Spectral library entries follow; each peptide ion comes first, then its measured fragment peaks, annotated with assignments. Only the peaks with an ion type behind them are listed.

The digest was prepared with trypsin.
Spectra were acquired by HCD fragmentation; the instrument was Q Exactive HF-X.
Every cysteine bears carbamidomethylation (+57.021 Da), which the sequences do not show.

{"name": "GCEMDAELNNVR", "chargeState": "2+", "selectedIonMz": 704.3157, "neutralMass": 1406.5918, "ms2": [[102.057,13.45,"immonium E"],[133.045,5.11,"immonium C(cam)"],[175.121,30.89,"y1+"],[190.067,23.33,"a2+"],[218.062,86.67,"b2+"],[228.137,6.11,"internal LN"],[243.136,4.94,"internal EL"],[274.191,11.87,"y2+"],[290.085,9.10,"internal CE"],[347.107,68.54,"b3+"],[388.235,15.45,"y3+"],[478.147,6.06,"b4+"],[502.280,40.16,"y4+"],[575.165,4.83,"b5-H2O+"],[615.366,53.06,"y5+"],[744.410,53.84,"y6+"],[815.448,76.07,"y7+"],[913.446,5.55,"y8-NH3+"],[930.476,100.00,"y8+"],[1061.517,72.24,"y9+"],[1172.547,8.03,"y10-H2O+"],[1190.563,49.13,"y10+"]]}
Conf.: firm, 99%

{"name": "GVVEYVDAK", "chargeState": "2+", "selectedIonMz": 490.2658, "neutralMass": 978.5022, "ms2": [[102.057,3.36,"immonium E"],[129.104,100.00,"a2+"],[130.089,5.16,"y1-NH3+"],[136.078,38.38,"immonium Y"],[147.115,13.40,"y1+"],[157.099,32.47,"b2+"],[200.141,3.89,"y2-H2O+"],[201.126,24.26,"y2-NH3+"],[215.105,2.73,"internal VD"],[218.153,31.76,"y2+"],[229.121,21.80,"internal VE"],[235.147,3.22,"internal YV-CO"],[256.169,8.39,"b3+"],[263.141,3.10,"internal YV"],[265.122,4.42,"internal EY-CO"],[286.143,3.00,"internal VDA"],[293.116,5.54,"internal EY"],[333.181,22.13,"y3+"],[374.174,3.08,"internal VEY-H2O"],[378.170,5.77,"internal YVD"],[392.186,8.36,"internal VEY"],[412.218,2.71,"y7++"],[432.251,11.57,"y4+"],[449.208,2.72,"internal YVDA"],[595.317,44.02,"y5+"],[706.348,8.20,"y6-H2O+"],[724.361,41.85,"y6+"],[823.431,33.18,"y7+"]]}
Conf.: firm, 99%

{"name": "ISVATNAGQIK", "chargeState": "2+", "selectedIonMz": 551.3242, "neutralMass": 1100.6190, "ms2": [[101.109,5.57,"immonium K"],[129.104,64.34,"y1-H2O+"],[130.088,21.95,"y1-NH3+"],[143.120,13.82,"internal VA-CO"],[147.115,41.97,"y1+"],[159.115,16.40,"internal SV-CO"],[171.115,13.38,"internal VA"],[173.131,39.33,"a2+"],[183.115,17.48,"b2-H2O+"],[187.110,11.76,"internal SV"],[201.126,54.86,"b2+"],[258.148,9.70,"internal SVA"],[260.200,18.92,"y2+"],[282.185,41.80,"b3-H2O+"],[300.198,9.74,"b3+"],[371.238,5.68,"b4+"],[392.724,8.85,"y8-H2O++"],[442.260,12.89,"y9-H2O++"],[445.284,22.77,"y4+"],[516.321,16.88,"y5+"],[630.367,29.28,"y6+"],[731.413,71.12,"y7+"],[784.439,9.74,"y8-H2O+"],[802.452,100.00,"y8+"],[901.522,50.30,"y9+"],[970.544,8.69,"y10-H2O+"],[971.552,9.43,"y10-H2O+ isotope"],[988.557,55.81,"y10+"]]}
Conf.: firm, 99%